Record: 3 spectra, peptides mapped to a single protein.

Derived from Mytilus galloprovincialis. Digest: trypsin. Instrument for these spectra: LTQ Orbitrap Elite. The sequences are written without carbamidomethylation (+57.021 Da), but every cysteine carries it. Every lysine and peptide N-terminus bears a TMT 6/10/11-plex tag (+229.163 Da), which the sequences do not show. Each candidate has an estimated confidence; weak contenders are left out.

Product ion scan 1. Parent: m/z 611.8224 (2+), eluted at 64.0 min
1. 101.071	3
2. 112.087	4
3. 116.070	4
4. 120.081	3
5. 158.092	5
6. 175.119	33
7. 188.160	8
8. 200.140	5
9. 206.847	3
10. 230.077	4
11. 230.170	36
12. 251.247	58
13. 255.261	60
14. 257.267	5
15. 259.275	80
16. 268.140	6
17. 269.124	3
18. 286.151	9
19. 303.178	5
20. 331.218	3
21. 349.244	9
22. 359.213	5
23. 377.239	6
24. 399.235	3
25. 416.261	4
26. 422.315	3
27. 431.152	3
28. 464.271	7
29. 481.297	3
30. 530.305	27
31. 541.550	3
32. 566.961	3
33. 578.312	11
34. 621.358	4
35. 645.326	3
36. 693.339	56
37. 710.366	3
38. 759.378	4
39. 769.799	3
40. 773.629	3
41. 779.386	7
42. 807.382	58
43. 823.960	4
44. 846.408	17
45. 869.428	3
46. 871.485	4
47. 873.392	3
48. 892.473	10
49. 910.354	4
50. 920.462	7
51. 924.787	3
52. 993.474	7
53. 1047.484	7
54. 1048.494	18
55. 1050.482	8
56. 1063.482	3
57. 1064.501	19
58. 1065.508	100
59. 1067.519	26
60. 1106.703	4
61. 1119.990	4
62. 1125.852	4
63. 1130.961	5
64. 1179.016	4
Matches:
1) FSNDNIQR	0.99
What each peak is: [(175.119, "y1"), (303.178, "y2"), (416.261, "y3"), (530.305, "y4"), (645.326, "y5"), (759.378, "y6"), (846.408, "y7"), (377.239, "b1"), (464.271, "b2"), (578.312, "b3"), (693.339, "b4"), (807.382, "b5"), (920.462, "b6"), (158.092, "y1-NH3"), (286.151, "y2-NH3"), (399.235, "y3-NH3"), (349.244, "a1"), (779.386, "a5"), (892.473, "a6"), (431.152, "int SNDN"), (101.071, "Q immonium"), (112.087, "R-NH3 immonium"), (120.081, "F immonium"), (230.170, "tag ion")]

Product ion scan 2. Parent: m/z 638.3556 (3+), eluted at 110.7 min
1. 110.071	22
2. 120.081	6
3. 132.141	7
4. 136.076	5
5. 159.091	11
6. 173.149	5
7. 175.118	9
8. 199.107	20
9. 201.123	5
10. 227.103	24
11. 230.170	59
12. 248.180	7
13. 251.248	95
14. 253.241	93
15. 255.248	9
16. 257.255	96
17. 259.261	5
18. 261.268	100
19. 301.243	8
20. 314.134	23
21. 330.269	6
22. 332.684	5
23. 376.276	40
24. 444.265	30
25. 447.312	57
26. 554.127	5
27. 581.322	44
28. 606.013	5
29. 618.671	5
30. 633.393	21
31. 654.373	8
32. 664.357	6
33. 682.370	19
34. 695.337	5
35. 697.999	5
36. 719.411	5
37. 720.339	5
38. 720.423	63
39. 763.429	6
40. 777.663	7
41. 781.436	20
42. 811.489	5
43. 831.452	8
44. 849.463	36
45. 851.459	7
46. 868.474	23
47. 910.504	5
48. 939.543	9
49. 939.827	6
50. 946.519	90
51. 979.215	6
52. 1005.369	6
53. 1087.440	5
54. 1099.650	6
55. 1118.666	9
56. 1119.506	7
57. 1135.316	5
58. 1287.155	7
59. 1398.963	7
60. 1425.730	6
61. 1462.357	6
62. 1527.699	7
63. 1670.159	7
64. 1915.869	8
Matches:
1) VDHTVSVPESWAK	0.99
What each peak is: [(376.276, "y1"), (447.312, "y2"), (633.393, "y3"), (720.423, "y4"), (849.463, "y5"), (946.519, "y6"), (444.265, "b2"), (581.322, "b3"), (682.370, "b4"), (781.436, "b5"), (868.474, "b6"), (831.452, "y5-H2O"), (664.357, "b4-H2O"), (332.684, "b4-H2O++"), (763.429, "b5-H2O"), (301.243, "a1"), (654.373, "a4"), (199.107, "int PE-CO"), (201.123, "int TV"), (227.103, "int PE"), (314.134, "int PES"), (110.071, "H immonium"), (159.091, "W immonium"), (230.170, "tag ion")]

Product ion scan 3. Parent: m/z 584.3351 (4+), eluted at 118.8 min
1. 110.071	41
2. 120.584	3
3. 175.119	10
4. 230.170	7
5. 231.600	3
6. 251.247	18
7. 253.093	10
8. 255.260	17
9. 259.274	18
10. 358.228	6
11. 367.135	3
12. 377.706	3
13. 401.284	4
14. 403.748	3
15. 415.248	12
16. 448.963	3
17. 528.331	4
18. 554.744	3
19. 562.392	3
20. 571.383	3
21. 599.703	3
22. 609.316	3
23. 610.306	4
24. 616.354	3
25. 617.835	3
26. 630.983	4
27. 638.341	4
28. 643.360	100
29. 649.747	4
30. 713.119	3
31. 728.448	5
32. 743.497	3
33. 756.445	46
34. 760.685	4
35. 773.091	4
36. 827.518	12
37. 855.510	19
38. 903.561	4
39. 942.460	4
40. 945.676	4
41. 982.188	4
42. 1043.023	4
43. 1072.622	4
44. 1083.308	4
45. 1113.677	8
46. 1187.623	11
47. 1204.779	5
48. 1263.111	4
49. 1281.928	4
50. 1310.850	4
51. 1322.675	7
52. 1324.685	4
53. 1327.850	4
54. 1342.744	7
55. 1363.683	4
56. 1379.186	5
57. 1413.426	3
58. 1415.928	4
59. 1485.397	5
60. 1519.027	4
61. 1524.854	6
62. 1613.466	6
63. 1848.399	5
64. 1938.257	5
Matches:
1) QGIDLVHDNPEKELIR	0.99
What each peak is: [(175.119, "y1"), (401.284, "y3"), (1113.677, "y7"), (1342.744, "y9"), (358.228, "b1"), (415.248, "b2"), (528.331, "b3"), (643.360, "b4"), (756.445, "b5"), (855.510, "b6"), (728.448, "a5"), (827.518, "a6"), (253.093, "int HD"), (367.135, "int HDN"), (110.071, "H immonium"), (230.170, "tag ion")]

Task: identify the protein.
Tektin (MGAL_10B026084, A0A8B6GHQ1).

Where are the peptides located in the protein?
QGIDLVHDNPEKELIR (258-273), VDHTVSVPESWAK (342-354), FSNDNIQR (355-362).

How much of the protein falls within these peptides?
That is 37 of 541 residues, so 7%.